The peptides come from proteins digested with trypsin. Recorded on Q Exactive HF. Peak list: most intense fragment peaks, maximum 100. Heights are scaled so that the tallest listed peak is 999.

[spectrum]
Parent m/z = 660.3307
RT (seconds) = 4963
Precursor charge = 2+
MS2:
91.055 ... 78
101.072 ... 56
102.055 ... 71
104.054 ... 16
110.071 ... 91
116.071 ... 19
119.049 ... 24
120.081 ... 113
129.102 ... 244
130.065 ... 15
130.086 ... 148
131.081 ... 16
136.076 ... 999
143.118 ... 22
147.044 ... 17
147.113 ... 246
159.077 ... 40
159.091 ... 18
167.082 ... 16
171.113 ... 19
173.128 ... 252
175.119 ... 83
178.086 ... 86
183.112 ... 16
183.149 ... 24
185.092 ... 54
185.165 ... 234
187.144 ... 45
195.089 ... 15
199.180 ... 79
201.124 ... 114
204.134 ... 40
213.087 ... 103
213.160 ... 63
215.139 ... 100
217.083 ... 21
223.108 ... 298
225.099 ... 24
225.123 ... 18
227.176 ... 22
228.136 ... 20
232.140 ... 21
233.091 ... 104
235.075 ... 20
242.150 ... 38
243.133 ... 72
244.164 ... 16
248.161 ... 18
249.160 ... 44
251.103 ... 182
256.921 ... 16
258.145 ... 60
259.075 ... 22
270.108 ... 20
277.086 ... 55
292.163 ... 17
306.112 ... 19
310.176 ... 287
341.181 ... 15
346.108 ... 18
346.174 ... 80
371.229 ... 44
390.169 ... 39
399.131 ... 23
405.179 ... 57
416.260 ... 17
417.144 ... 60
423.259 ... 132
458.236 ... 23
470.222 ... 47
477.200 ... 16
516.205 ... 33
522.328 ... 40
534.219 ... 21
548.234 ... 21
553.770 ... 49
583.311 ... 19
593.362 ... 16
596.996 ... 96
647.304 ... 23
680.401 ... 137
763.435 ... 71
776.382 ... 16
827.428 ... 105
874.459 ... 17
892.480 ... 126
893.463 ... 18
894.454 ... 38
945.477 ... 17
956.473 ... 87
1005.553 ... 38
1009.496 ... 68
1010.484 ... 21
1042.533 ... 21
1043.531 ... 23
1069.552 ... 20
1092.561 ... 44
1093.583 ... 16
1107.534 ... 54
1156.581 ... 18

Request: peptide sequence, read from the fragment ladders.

The neutral mass of the precursor (m/z 660.3307, 2+) is 1318.647 Da.

y series read C-terminus first; origin at water plus a proton (19.018):
y1 147.113: +128.095 = K
y2 310.176: +163.063 = Y
y3 423.259: +113.083 = L/I
y4 522.328: +99.069 = V
y5 593.362: +71.034 = A
y6 680.401: +87.039 = S
y7 827.428: +147.027 = M(+15.99)
y8 956.473: +129.045 = E
y9 1069.552: +113.079 = L/I
y10 1156.581: +87.029 = S
Taking the last y ion from MH+ leaves 163.07 = Y

b-ion ladder, read starting at the N-terminus, from a single proton (1.007):
b2 251.103: +250.096 = perhaps S + Y (order unknown)
b(n) 1010.484: +759.381 = a gap, left open
Step from the last b ion to MH+ less water: 291.16 = perhaps K + Y (order unknown)

So the match is YSLEM[+15.9949]SAVIYK, and its mass works out to 1318.648 Da. Note that the steps do not separate L from I.

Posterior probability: 0.99
Identified fragments:
102.055 imm E
104.054 imm M
129.102 y1-H2O
130.086 y1-NH3
131.081 internal SA-CO
136.076 imm Y
143.118 internal AV-CO
147.113 y1
159.077 internal SA
171.113 internal AV
173.128 internal SL-CO
183.112 internal SL-H2O
185.165 internal VI-CO
201.124 internal SL
213.160 internal VI
215.139 internal LE-CO
223.108 a2
225.123 internal LE-H2O
233.091 b2-H2O
235.075 internal M[+15.9949]S
243.133 internal LE
251.103 b2
258.145 internal SAV
259.075 internal EM[+15.9949]-H2O
277.086 internal EM[+15.9949]
292.163 y2-H2O
306.112 internal M[+15.9949]SA
310.176 y2
346.174 b3-H2O
371.229 internal SAVI
390.169 internal LEM[+15.9949]
405.179 internal M[+15.9949]SAV
423.259 y3
470.222 y8-NH3++
477.200 internal SLEM[+15.9949]
522.328 y4
593.362 y5
680.401 y6
763.435 y7-CH4SO
827.428 y7
892.480 y8-CH4SO
956.473 y8
1005.553 y9-CH4SO
1010.484 b9
1069.552 y9
1156.581 y10